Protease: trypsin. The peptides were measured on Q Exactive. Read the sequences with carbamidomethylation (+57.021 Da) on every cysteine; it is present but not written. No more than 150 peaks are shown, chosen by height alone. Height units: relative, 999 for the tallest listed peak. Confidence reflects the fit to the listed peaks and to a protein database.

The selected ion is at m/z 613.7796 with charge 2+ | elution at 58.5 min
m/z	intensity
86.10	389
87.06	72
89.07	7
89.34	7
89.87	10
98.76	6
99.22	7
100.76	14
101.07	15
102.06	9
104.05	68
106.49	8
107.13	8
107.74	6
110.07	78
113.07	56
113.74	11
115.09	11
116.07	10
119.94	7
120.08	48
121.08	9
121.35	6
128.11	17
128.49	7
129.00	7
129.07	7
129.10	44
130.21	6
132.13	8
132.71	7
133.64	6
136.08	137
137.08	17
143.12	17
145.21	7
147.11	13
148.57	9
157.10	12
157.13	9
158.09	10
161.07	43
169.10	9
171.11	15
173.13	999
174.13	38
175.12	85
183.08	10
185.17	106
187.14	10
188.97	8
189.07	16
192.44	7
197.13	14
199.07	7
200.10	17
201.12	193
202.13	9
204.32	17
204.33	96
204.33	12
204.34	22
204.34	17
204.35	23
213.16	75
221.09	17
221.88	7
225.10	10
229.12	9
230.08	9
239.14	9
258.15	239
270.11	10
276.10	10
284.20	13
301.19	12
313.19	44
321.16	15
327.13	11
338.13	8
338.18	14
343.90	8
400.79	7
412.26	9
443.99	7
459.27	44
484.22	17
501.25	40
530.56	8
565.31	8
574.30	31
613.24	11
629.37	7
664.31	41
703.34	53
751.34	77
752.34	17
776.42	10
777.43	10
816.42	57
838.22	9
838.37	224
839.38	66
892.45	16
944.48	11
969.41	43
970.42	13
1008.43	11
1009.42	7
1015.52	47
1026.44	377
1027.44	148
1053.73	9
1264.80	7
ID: SLGMSSYYYR, near certain
Mods: none; Theoretical neutral mass: 1225.5438 Da; Precursor mass error: +0.7 ppm; Intensity explained: 69%; Residues the ladder does not order: S1-L2
Fragment assignments: imm L/I (86.10), imm M (104.05), imm Y (136.08), imm Y M+1 (137.08), int LG-CO (143.12), y1-NH3 (158.09), int GM-CO (161.07), int LG (171.11), a2 (173.13), a2 M+1 (174.13), y1 (175.12), int GM (189.07), b2 (201.12), b2 M+1 (202.13), b3 (258.15), int GMS (276.10), y2-NH3 (321.16), int YY (327.13), int SSY (338.13), y2 (338.18), y3-NH3 (484.22), y3 (501.25), y4 (664.31), y5 (751.34), y5 M+1 (752.34), y6 (838.37), y6 M+1 (839.38), y7 (969.41), y7 M+1 (970.42), y8-H2O (1008.43), y8-H2O M+1 (1009.42), y8 (1026.44), y8 M+1 (1027.44)